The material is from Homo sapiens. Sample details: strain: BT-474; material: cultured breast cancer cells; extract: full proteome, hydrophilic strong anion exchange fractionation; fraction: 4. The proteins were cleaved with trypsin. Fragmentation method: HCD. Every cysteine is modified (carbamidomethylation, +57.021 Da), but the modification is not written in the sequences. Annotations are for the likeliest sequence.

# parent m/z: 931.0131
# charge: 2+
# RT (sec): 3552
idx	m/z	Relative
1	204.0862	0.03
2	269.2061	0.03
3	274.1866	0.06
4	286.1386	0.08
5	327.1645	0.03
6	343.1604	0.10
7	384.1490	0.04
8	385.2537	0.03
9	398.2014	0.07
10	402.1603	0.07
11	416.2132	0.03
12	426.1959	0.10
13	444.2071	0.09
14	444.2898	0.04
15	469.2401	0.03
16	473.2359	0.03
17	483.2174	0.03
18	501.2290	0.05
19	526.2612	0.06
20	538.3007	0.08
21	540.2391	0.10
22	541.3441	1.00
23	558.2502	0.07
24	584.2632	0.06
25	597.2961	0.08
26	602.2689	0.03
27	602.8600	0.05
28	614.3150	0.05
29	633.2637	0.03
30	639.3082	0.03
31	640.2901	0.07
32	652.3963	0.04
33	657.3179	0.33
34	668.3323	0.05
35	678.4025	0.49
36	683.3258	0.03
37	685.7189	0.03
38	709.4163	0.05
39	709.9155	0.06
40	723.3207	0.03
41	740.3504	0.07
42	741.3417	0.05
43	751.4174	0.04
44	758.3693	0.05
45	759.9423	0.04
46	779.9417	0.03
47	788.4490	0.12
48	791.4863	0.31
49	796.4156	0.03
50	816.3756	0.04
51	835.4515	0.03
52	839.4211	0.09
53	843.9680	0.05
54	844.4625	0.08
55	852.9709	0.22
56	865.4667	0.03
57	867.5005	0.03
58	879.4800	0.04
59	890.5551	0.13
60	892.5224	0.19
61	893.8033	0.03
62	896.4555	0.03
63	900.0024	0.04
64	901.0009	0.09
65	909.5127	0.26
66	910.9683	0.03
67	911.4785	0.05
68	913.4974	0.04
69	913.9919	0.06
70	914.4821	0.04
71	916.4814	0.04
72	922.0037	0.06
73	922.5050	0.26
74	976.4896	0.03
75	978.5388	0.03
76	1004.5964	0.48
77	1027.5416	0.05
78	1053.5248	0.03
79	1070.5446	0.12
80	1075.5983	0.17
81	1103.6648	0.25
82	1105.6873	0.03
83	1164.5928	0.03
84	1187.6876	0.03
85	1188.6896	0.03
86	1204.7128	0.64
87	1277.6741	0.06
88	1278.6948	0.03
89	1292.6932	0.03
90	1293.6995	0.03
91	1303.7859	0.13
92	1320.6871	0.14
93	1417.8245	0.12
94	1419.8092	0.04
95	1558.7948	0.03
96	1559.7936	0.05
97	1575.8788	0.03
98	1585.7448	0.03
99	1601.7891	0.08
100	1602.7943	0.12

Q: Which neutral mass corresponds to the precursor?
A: Applying (m/z − 1.00728) × 2 yields 1860.012 Da.

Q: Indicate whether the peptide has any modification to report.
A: Yes. Modification list: carbamylation on the N-terminus.

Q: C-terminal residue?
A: R, arginine.

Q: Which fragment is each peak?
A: [(274.19, "y2"), (444.29, "y4"), (541.34, "y5"), (678.40, "y6"), (791.49, "y7"), (890.56, "y8"), (1004.60, "y9"), (1103.66, "y10"), (1204.71, "y11"), (602.86, "y11^2+"), (1303.79, "y12"), (652.40, "y12^2+"), (1417.82, "y13"), (709.42, "y13^2+"), (759.94, "y14^2+"), (1575.88, "y15"), (788.45, "y15^2+"), (852.97, "y16^2+"), (286.14, "b2"), (343.16, "b3"), (444.21, "b4"), (558.25, "b5"), (657.32, "b6"), (758.37, "b7"), (1070.54, "b10"), (1320.69, "b12"), (843.97, "b16^2+"), (1187.69, "y11-NH3"), (779.94, "y15-NH3^2+"), (844.46, "y16-NH3^2+"), (426.20, "b4-H2O"), (540.24, "b5-H2O"), (639.31, "b6-H2O"), (640.29, "b6-NH3"), (740.35, "b7-H2O"), (741.34, "b7-NH3"), (839.42, "b8-H2O"), (1053.52, "b10-NH3"), (835.45, "b16-NH3^2+"), (416.21, "a4"), (1292.69, "a12"), (922.00, "parent-H2O^2+"), (922.51, "parent-NH3^2+"), (402.16, "EGTN internal"), (709.92, "y13^2+ isotope"), (1188.69, "y11-NH3 isotope"), (1293.70, "a12 isotope")]

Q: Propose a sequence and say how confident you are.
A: (carb)-LEGTNVTVNVLHPGIVR
Assignment confidence: 0.99
Other possibilities: none close